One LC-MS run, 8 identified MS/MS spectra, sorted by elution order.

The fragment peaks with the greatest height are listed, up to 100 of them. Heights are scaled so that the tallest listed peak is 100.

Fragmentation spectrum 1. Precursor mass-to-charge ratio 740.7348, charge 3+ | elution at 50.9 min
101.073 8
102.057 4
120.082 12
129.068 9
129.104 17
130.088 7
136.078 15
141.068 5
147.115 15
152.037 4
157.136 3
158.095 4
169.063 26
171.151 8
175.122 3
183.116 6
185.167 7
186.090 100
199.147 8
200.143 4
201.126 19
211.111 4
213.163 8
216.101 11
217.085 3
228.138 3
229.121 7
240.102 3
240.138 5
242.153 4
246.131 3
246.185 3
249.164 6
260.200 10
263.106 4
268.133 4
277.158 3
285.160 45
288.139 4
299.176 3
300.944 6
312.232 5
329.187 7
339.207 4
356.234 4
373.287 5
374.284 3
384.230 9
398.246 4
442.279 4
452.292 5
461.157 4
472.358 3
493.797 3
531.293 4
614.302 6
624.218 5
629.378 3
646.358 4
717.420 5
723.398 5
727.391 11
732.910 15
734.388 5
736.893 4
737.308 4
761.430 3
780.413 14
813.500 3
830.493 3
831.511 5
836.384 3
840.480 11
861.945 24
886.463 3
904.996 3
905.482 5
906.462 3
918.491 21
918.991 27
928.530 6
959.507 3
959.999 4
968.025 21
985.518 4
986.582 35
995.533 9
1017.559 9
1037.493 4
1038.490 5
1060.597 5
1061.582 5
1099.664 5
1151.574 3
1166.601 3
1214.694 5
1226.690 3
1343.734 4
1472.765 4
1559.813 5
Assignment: GQVVLYSEEDIPKC[+57.0215]EVLLK via the M+1 peak
Match probability: 99%
Theoretical neutral mass: 2218.1555 Da | Backbone bonds with an ion: 15 of 18 | From protein: N5-carboxyaminoimidazole ribonucleotide synthase (purK, A0AAW9K4F7) | Observed mass: 2219.183 Da (M+1 peak)
Ions assigned:
b2: 186.09
b3: 285.16
y8: 986.58
y15^2 iso1: 918.99
b2-17: 169.06
y14^2: 861.95
y15^2: 918.49
y16^2: 968.03
int. DI-28: 201.13
y1-18: 129.10
y1: 147.12
Y immonium: 136.08
y13^2: 780.41
int. PKC[+57.0215]EVL: 727.39
y2: 260.20
y17^2: 1017.56
b4: 384.23
int. VV: 199.15
int. VL: 213.16
int. VV-28: 171.15
Q immonium: 101.07
int. DI: 229.12
y1-17: 130.09
int. VL-28: 185.17
int. LY-28: 249.16
int. PKC[+57.0215]EV: 614.30
y3: 373.29
y10: 1214.69
int. VVL: 312.23
y9: 1099.66
y13: 1559.81
prec-18^3: 734.39
y11: 1343.73
a4: 356.23
b3-17: 268.13
y12^2: 736.89
int. QV-28: 200.14
E immonium: 102.06
int. SEED: 461.16
y12: 1472.77
a2: 158.10
int. LY: 277.16
int. QV: 228.14
y4: 472.36
int. SE: 217.09
y16-17^2: 959.51
y8^2: 493.80
y6: 761.43

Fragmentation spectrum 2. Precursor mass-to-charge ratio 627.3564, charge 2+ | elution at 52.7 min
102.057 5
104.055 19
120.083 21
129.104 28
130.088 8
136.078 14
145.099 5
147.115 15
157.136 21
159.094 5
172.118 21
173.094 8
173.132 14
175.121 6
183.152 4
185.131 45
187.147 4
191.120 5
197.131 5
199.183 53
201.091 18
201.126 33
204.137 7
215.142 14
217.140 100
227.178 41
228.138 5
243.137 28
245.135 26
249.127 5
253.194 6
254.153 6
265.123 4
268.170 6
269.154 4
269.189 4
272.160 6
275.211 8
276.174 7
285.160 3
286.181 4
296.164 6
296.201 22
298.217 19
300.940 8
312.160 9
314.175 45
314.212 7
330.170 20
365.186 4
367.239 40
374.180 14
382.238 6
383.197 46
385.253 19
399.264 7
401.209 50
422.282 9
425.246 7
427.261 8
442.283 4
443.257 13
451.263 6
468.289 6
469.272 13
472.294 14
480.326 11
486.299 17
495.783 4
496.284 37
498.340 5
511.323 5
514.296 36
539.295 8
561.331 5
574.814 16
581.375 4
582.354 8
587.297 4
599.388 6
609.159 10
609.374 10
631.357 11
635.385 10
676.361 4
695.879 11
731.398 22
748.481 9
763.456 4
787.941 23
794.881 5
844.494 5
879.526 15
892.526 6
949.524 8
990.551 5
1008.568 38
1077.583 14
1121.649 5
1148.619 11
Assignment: MIEMLNVFKK via the M+1 peak
Match probability: 95%
Theoretical neutral mass: 1251.6719 Da | Backbone bonds with an ion: 7 of 9 | From protein: Cell division ATP-binding protein FtsE (ftsE, A0AAW9JU31) | Observed mass: 1252.698 Da (M+1 peak)
Ions assigned:
a2: 217.14
y8: 1008.57
y8-18^2 iso1: 496.28
y1-18: 129.10
b2: 245.14
F immonium: 120.08
M immonium: 104.06
y1: 147.12
y7: 879.53
b3: 374.18
y6: 748.48
y3: 422.28
y2: 275.21
y1-17: 130.09
y9: 1121.65
E immonium: 102.06
y8-18: 990.55
y9^2: 561.33
y8-18^2: 495.78

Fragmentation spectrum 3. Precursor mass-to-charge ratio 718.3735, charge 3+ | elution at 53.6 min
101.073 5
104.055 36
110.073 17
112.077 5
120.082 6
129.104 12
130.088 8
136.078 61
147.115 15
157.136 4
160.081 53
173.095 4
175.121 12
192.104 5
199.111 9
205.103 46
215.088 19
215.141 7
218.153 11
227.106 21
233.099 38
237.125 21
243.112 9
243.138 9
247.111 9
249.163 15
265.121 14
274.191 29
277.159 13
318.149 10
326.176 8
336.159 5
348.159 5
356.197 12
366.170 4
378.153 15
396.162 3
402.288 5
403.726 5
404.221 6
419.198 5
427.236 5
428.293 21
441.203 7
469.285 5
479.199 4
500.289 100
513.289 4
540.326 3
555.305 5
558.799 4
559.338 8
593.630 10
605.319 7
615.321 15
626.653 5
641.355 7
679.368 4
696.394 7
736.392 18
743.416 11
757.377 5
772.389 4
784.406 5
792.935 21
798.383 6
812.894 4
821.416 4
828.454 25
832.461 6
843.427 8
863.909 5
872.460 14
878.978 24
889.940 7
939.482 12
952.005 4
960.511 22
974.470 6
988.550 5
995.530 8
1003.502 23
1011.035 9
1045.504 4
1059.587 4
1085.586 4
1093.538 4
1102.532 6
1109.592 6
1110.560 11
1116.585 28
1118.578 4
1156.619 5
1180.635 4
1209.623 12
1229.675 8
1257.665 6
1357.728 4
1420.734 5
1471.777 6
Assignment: MTYTAINQILMEKDPEVR via the M+1 peak
Match probability: 99%
Theoretical neutral mass: 2151.0704 Da | Backbone bonds with an ion: 16 of 17 | From protein: Ribonuclease R (rnr, A0AAW9JXW4) | Observed mass: 2152.099 Da (M+1 peak)
Ions assigned:
y4: 500.29
Y immonium: 136.08
a2: 205.10
b2: 233.10
M immonium: 104.06
y2: 274.19
y9: 1116.59
y14^2: 828.45
y15^2: 878.98
y8: 1003.50
y16^2: 960.51
int. TY-28: 237.13
int. PE: 227.11
y13^2: 792.94
b2-18: 215.09
y12^2: 736.39
y5: 615.32
b3-18: 378.15
y7: 872.46
int. TY: 265.12
y1: 175.12
int. INQ: 356.20
y6: 743.42
int. YTA-18: 318.15
y17^2: 1011.04
int. NQ: 243.11
int. PE-28: 199.11
int. TY-18: 247.11
int. PEV: 326.18
y10: 1229.68
int. DPEV: 441.20
y12: 1471.78
int. TYT-18: 348.16
Q immonium: 101.07
int. INQI: 469.29
int. AINQ: 427.24
int. YTA: 336.16
y11^2: 679.37
int. TYT: 366.17
y9^2: 558.80
y16-17^2: 952.01
int. TA: 173.10
b4-18: 479.20
y11: 1357.73
b3: 396.16

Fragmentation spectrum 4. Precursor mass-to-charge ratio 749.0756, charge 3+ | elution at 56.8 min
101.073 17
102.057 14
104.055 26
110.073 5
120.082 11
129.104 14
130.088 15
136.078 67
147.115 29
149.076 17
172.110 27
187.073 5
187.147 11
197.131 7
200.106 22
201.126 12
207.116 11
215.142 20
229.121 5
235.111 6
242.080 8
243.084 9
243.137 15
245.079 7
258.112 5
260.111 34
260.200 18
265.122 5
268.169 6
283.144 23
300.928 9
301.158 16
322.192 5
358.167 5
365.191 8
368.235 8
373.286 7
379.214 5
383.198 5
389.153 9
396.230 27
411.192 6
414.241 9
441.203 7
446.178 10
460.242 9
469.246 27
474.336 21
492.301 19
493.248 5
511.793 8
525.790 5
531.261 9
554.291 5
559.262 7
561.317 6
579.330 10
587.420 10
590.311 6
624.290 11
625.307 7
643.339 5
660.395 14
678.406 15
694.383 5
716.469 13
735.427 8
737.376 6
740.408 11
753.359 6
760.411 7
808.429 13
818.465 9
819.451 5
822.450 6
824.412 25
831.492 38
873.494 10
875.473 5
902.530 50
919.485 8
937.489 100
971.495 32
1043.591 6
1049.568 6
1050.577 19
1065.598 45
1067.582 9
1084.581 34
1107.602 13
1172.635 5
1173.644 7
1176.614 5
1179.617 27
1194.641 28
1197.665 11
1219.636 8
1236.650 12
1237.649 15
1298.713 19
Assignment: LAHGLSVGSDIEYADEITLLK via the M+1 peak
Match probability: 99%
Theoretical neutral mass: 2243.1685 Da | Backbone bonds with an ion: 18 of 20 | Observed mass: 2244.205 Da (M+1 peak)
Ions assigned:
b10: 937.49
Y immonium: 136.08
y8: 902.53
y9: 1065.60
y7: 831.49
y1: 147.12
y10: 1194.64
b10^2: 469.25
b12: 1179.62
y4: 474.34
int. IT: 215.14
b5: 492.30
b11: 1050.58
y2: 260.20
y1-17: 130.09
b7: 678.41
int. IE: 243.14
b7-18: 660.40
E immonium: 102.06
y1-18: 129.10
y6: 716.47
int. LS: 201.13
y3^2: 187.15
int. YA-28: 207.12
b6: 579.33
y5: 587.42
b10-18^2: 460.24
b8: 735.43
b10-18: 919.49
y3: 373.29
int. DE: 245.08
int. IT-18: 197.13
b6-18: 561.32
b9: 822.45
int. YA: 235.11
b12^2: 590.31
b4: 379.21
int. DI: 229.12
b3: 322.19
b11^2: 525.79
int. AD: 187.07
int. DIE: 358.17
H immonium: 110.07

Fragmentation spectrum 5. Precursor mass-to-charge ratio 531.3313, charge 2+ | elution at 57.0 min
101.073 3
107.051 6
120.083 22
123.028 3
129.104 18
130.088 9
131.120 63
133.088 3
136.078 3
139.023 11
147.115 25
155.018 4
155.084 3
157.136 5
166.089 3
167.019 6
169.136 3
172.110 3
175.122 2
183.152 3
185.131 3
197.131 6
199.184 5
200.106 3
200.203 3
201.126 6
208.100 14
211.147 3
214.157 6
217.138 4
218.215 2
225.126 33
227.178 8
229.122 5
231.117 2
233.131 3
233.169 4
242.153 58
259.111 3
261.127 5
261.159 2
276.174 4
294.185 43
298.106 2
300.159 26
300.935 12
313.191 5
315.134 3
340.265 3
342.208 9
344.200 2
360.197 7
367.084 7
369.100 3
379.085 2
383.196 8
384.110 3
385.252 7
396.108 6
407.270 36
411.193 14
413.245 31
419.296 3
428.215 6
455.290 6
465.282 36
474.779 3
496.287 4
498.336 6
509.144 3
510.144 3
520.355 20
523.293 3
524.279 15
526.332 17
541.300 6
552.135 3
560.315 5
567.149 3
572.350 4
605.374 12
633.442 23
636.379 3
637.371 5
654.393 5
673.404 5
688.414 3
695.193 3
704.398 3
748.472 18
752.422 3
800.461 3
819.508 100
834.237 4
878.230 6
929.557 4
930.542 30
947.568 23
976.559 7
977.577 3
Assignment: IQADLLLFK via the M+1 peak
Match probability: 99%
Theoretical neutral mass: 1059.6328 Da | Backbone bonds with an ion: 8 of 8 | From protein: Uracil-DNA glycosylase (RAK27_17760, A0AAW9JUI1) | Observed mass: 1060.648 Da (M+1 peak)
Ions assigned:
y7: 819.51
b2: 242.15
y2: 294.19
y3: 407.27
y8-18^2: 465.28
b2-17: 225.13
int. ADLL: 413.25
y8-17: 930.54
int. ADL: 300.16
y1: 147.12
y5: 633.44
y8: 947.57
F immonium: 120.08
y4: 520.36
y6: 748.47
y1-18: 129.10
b5-17: 524.28
b4-17: 411.19
y1-17: 130.09
int. DLL: 342.21
int. LL: 227.18
b5: 541.30
a2: 214.16
int. DL-28: 201.13
b4: 428.22
int. DLLL: 455.29
int. LL-28: 199.18
int. DL: 229.12
b3: 313.19
b6: 654.39
y2-18: 276.17
y8-18: 929.56
b6-18: 636.38
Q immonium: 101.07
b5-18: 523.29
int. QA-28: 172.11
int. LLL: 340.27
int. QA: 200.11
int. QAD: 315.13

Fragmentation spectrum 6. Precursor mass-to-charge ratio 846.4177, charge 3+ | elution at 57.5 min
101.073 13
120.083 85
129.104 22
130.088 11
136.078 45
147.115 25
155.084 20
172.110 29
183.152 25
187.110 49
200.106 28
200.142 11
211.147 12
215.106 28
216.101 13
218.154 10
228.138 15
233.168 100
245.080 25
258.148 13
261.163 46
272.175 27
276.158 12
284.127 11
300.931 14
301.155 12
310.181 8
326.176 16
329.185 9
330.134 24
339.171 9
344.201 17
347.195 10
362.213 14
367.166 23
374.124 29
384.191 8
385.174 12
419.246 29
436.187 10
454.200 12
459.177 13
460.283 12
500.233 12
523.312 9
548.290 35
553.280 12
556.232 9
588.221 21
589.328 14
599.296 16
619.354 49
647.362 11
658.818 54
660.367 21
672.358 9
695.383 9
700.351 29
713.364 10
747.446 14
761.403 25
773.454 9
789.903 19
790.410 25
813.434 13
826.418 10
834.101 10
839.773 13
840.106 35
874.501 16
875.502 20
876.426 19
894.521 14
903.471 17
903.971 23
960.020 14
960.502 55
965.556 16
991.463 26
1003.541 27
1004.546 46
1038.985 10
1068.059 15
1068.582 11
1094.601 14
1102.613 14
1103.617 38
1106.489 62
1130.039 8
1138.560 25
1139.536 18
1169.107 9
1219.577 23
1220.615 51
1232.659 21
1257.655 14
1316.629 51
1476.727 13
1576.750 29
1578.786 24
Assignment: FLTVTNHFPYPLDDDNVEFPR via the M+1 peak
Match probability: 98%
Theoretical neutral mass: 2535.2070 Da | Backbone bonds with an ion: 14 of 20 | From protein: LTA synthase family protein (RAK27_01145, A0AAW9K4K4) | Observed mass: 2536.231 Da (M+1 peak)
Ions assigned:
a2: 233.17
F immonium: 120.08
y9: 1106.49
b8: 960.50
y11^2: 658.82
y11: 1316.63
b10: 1220.62
b2: 261.16
Y immonium: 136.08
y4: 548.29
y13: 1576.75
y3: 419.25
y2: 272.18
y8: 991.46
y6: 761.40
y19^2: 1138.56
y10: 1219.58
y7: 876.43
b3-18: 344.20
int. PLD: 326.18
b3: 362.21
b7: 813.43
int. LDDD: 459.18
int. TNHF: 500.23
y5: 647.36
int. PLDDD: 556.23
y19-17^2: 1130.04

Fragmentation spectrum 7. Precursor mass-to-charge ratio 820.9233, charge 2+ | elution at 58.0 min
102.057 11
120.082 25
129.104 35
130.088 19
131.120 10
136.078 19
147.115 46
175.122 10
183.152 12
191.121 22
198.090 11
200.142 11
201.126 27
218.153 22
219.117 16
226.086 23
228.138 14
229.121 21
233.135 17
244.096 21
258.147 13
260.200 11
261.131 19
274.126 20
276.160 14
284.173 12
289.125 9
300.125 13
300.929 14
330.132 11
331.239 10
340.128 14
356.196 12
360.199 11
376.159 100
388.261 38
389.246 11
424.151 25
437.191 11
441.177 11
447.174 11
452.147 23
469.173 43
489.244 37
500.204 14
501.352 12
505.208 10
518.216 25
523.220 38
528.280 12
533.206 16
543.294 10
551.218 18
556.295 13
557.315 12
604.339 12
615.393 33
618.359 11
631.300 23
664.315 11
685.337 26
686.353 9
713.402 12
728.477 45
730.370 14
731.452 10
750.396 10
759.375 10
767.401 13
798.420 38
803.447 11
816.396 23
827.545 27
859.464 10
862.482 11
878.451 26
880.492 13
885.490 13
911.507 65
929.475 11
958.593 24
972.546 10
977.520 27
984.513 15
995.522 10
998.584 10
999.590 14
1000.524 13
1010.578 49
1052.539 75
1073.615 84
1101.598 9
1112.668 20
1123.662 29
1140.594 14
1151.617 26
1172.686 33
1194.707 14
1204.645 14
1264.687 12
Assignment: DIM[+15.9949]LVGDIYTNLEK via the M+1 peak
Match probability: 99%
Theoretical neutral mass: 1638.8175 Da | Backbone bonds with an ion: 11 of 13 | From protein: DRTGG domain-containing protein (RAK27_06340, A0AAW9JXN8) | Observed mass: 1639.832 Da (M+1 peak)
Ions assigned:
b3: 376.16
y9: 1052.54
y1: 147.12
b4: 489.24
y1-18: 129.10
a2: 201.13
y8-18: 977.52
y10: 1151.62
b2: 229.12
Y immonium: 136.08
y1-17: 130.09
y2: 276.16
y2-18: 258.15
y6: 767.40
y7: 880.49
y5: 604.34
y11: 1264.69
int. M[+15.9949]LV: 360.20
y3: 389.25
y7-18: 862.48
E immonium: 102.06
y8: 995.52

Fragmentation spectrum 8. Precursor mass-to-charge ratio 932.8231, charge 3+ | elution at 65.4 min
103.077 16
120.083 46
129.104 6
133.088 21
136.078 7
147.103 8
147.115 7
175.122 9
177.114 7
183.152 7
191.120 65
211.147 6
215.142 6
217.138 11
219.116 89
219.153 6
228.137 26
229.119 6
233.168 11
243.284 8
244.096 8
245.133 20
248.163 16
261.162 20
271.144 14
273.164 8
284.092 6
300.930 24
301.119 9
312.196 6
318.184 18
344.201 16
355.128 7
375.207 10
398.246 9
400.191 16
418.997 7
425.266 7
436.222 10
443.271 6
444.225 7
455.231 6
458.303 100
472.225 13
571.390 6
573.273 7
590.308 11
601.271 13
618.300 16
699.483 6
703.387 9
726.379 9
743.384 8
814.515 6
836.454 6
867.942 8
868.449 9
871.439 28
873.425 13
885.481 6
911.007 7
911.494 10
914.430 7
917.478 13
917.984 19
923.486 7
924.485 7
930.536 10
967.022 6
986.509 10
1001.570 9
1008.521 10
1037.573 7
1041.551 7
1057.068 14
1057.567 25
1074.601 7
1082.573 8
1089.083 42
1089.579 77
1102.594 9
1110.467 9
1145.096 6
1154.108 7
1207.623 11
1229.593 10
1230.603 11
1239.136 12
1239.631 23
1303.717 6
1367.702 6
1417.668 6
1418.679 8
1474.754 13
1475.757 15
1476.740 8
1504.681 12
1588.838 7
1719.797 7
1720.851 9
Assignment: AFVGNEPFVVM[+15.9949]LGDDLMEDKIPLTK via the M+2 peak
Match probability: 99%
Theoretical neutral mass: 2793.3969 Da | Backbone bonds with an ion: 15 of 24 | From protein: UTP--glucose-1-phosphate uridylyltransferase (galU, A0AAW9JYQ2) | Observed mass: 2795.447 Da (M+2 peak)
Ions assigned:
y4: 458.30
b2: 219.12
y19^2 iso1: 1089.58
a2: 191.12
F immonium: 120.08
y19^2: 1089.08
y9-17: 1057.57
y22^2 iso1: 1239.63
int. PF: 245.13
y16^2 iso1: 917.98
b3: 318.18
int. PFV: 344.20
y2: 248.16
int. VGNE: 400.19
b6: 618.30
y13 iso1: 1475.76
int. VGN: 271.14
b6-17: 601.27
b5-17: 472.23
y13: 1474.75
y16^2: 917.48
y22^2: 1239.14
int. PFVVM[+15.9949]: 590.31
int. PF-28: 217.14
b4: 375.21
b16: 1720.85
y15^2 iso1: 868.45
int. GNE: 301.12
int. NE: 244.10
y15^2: 867.94
y9: 1074.60
y1: 147.12
int. IP-28: 183.15
int. PFVV: 443.27
int. LT: 215.14
y7: 814.52
y16-64^2: 885.48
int. DL: 229.12
y1-18: 129.10
y5: 571.39
y20-17^2: 1145.10
y6: 699.48
int. PLT: 312.20
int. IP: 211.15
y17^2: 967.02

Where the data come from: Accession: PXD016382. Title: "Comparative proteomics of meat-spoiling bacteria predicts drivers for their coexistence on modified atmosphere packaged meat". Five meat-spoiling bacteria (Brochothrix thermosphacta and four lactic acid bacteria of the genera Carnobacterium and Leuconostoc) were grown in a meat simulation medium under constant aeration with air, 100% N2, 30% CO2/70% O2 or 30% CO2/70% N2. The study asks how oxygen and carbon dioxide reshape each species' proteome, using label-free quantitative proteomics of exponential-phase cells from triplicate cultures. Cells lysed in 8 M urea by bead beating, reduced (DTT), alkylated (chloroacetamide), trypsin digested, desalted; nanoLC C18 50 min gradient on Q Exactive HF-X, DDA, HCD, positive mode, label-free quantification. The sample: material: bacterial cells; medium: meat simulation medium; time: exponential growth phase. Protease for the digest: trypsin. Tandem mass spectra were obtained on Q Exactive HF-X by means of HCD fragmentation.